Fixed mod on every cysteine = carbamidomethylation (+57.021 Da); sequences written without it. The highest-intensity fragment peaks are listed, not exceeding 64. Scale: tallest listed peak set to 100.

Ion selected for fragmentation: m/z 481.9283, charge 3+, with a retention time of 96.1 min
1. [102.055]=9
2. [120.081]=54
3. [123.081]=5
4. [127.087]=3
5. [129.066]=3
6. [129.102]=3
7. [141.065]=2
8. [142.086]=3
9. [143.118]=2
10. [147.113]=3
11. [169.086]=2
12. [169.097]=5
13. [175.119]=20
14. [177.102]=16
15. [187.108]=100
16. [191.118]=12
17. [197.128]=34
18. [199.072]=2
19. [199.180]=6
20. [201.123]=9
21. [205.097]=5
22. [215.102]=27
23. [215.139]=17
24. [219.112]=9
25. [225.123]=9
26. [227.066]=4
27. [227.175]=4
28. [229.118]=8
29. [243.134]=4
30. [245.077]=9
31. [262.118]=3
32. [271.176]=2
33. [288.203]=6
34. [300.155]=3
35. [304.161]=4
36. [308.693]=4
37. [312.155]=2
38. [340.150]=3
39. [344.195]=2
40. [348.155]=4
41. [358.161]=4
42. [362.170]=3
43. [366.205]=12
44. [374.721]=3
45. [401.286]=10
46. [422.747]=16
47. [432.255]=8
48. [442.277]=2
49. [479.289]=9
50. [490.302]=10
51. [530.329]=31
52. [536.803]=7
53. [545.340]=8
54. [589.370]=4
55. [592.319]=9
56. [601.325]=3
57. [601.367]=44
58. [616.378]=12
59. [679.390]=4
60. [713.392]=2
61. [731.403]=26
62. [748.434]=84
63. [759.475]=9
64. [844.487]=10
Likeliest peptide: unassigned
Observed mass: 1442.763 Da

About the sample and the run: Proteolytic enzyme: trypsin. These spectra were measured on Q Exactive HF.